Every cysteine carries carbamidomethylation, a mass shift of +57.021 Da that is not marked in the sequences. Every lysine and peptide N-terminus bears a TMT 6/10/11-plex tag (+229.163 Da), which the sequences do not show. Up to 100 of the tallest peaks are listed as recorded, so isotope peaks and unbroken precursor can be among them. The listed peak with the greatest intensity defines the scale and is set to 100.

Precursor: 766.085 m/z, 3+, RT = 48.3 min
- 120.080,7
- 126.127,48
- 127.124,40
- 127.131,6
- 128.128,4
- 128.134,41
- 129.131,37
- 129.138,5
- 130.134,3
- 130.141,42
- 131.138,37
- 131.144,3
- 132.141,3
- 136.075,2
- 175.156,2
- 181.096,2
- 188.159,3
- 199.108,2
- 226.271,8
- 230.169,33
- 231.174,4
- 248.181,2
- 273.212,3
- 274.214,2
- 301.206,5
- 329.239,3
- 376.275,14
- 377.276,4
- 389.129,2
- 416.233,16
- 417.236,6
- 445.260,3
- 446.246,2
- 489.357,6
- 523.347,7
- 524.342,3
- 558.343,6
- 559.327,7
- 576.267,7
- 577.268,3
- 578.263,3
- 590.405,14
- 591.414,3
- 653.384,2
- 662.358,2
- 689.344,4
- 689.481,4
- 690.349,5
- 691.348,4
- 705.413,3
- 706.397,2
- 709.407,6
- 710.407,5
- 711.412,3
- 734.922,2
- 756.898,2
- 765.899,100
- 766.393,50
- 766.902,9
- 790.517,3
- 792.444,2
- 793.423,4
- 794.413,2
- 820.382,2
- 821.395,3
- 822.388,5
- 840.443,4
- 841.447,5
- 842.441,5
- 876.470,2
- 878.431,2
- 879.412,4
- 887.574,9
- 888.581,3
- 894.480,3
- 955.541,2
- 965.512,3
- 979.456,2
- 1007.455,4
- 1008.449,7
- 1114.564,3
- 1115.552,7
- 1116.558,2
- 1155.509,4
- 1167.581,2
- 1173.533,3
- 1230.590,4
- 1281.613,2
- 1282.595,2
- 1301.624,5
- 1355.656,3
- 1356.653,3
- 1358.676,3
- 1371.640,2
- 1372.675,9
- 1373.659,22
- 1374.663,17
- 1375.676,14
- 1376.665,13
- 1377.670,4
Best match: SQ[+0.9840]IFSTASDNQPTVTIK
Confidence: 90%
Could also be: -
Formula: C95[13C]8H168N22[15N]2O34; Calculated monoisotopic mass: 2295.2364 Da; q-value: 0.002; Protein's organism: Homo sapiens
Fragment ions:
120.080	immonium F
126.127	reporter ion
127.124	reporter ion
127.131	reporter ion
128.128	reporter ion
128.134	reporter ion
129.131	reporter ion
129.138	reporter ion
130.134	reporter ion
130.141	reporter ion
131.138	reporter ion
131.144	reporter ion
132.141	reporter ion isotope
230.169	intact tag
231.174	intact tag isotope
376.275	y1
377.276	y1 isotope
446.246	b2
489.357	y2
559.327	b3
590.405	y3
689.481	y4
706.397	b4
790.517	y5
793.423	b5
876.470	b6-H2O
887.574	y6
888.581	y6 isotope
894.480	b6
965.512	b7
1167.581	b9
1281.613	b10

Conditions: Species: Homo sapiens. Experimental condition: strain: SaOS-2; material: osteosarcoma cells; tmt mix: MST4 overexpression and empty vector control, three replicates each. Digestion: trypsin. For these measurements the instrument was Orbitrap Fusion and fragmentation was done by HCD.